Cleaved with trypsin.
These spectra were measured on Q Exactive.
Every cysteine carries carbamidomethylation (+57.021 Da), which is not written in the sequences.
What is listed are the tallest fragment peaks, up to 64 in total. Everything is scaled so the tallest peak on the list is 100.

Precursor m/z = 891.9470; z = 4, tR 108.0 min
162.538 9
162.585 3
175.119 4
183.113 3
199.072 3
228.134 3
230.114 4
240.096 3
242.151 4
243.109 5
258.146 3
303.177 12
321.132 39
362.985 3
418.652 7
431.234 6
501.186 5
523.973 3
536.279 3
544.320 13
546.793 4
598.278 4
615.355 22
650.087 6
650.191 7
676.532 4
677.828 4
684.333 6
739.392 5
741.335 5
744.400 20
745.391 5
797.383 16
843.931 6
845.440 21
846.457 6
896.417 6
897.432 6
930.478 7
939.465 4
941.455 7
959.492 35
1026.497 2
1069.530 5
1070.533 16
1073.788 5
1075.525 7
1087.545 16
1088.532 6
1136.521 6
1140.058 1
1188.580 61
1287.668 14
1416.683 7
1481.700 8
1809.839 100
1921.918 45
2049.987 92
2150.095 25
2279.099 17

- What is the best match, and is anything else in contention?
  NQEELKAWHESQISEIQVQVTQNTEALQGAR [secure]

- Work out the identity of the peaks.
  175.119 y1
228.134 int QV
230.114 int TQ
242.151 int QI
243.109 b2
303.177 y3
431.234 y4
501.186 b4
544.320 y5
615.355 y6
684.333 b17^3
744.400 y7
797.383 b13^2
845.440 y8
896.417 b15-18^2
959.492 y9
1069.530 y10-18
1070.533 y10-17
1075.525 b18^2
1087.545 y10
1188.580 y11
1287.668 y12
1809.839 b15

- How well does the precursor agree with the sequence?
  The deviation from the calculated m/z of 891.9474 is -0.4 ppm.

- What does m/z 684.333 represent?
  That's b17^3 at m/z 684.333, in other words the first 17 residues (NQEELKAWHESQISEIQ), charge 3+.

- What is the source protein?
  Keratin, type I cytoskeletal 18 (LOC113041110, A0A6P6J4X7, Carassius auratus), residues 270 to 300.